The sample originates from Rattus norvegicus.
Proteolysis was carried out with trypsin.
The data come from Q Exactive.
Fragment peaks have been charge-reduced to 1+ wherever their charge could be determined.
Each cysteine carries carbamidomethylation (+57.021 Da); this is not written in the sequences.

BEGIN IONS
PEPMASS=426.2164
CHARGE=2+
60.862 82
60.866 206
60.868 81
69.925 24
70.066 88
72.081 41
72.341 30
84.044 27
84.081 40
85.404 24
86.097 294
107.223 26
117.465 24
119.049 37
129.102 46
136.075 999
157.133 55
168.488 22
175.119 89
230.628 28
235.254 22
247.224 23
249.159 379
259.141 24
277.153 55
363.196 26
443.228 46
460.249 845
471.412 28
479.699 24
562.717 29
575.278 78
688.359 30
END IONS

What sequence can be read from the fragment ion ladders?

The precursor, m/z 426.2164 with charge state 2+, has neutral mass 850.418 Da.

Reading from the C-terminal end, the y series starts at water plus a proton (19.018):
y1 175.119: +156.101 = R
y3 363.196: +188.077 = a gap, perhaps G + M, or S + T
y4 460.249: +97.053 = P
y5 575.278: +115.029 = D
y6 688.359: +113.081 = L/I
Delta mass, final y ion to intact peptide (MH+): 163.07 = Y

Result: YLDP[188.077]R, incomplete where a mass is shown. L = Leu or Ile.

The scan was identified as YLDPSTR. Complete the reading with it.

ST accounts for the 188.077 gap (calc. 188.080).
Whole peptide: calculated 850.418 Da, measured 850.418.

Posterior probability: 98%
Fragment ions: 175.12 = y1, 363.20 = y3, 460.25 = y4, 230.63 = y4++, 575.28 = y5, 688.36 = y6, 277.15 = b2, 259.14 = b2-H2O, 249.16 = a2, 70.07 = immonium P, 86.10 = immonium L/I, 136.08 = immonium Y